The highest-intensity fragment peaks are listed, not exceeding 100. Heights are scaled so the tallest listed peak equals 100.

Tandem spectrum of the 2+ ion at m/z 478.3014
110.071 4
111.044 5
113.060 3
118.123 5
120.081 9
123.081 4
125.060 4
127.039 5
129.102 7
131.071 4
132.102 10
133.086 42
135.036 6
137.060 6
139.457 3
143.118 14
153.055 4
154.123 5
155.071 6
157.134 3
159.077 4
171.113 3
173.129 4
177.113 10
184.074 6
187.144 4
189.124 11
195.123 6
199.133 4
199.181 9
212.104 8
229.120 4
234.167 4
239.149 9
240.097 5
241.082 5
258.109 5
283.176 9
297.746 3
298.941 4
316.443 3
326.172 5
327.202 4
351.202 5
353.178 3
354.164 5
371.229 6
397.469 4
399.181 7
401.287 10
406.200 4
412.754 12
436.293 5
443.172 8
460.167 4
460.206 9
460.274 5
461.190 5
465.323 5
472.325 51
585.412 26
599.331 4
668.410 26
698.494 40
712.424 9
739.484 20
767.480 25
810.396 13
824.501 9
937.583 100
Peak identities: y1+ +L = 132.102, y3+ +LR = 401.287, y4+ +A = 472.325, y5+ +L = 585.412, y6+ +L = 698.494, b2+ +QE = 258.109, b7+ = 824.501, b7++ = 412.754, b2-H2O+ = 240.097, b2-NH3+ = 241.082, b3-NH3+ = 354.164
Peptide call: QELLALRL, secure
Molecular formula: C43H78N12O12
Calculated monoisotopic mass: 954.5862 Da
Precursor error: +2.1 ppm
Matched intensity: 26%
Cleavages seen: 5 of 7
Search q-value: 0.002
Source protein: E3 ubiquitin-protein ligase TRIM47 (TRIM47, Q96LD4)
Species: Homo sapiens
Precursor neutral mass: 954.588 Da
Order not fixed by the main ion series: Q1-E2, L6-R7

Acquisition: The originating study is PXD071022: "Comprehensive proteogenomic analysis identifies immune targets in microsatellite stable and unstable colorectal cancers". Taxonomy: Homo sapiens. Experimental condition: material: primary tumor tissue (colon); clinical group: colorectal adenocarcinoma; extract: HLA class I peptides (W6/32 immunoprecipitation). The peptides were not produced by a protease digestion step. The instrument was Orbitrap Ascend.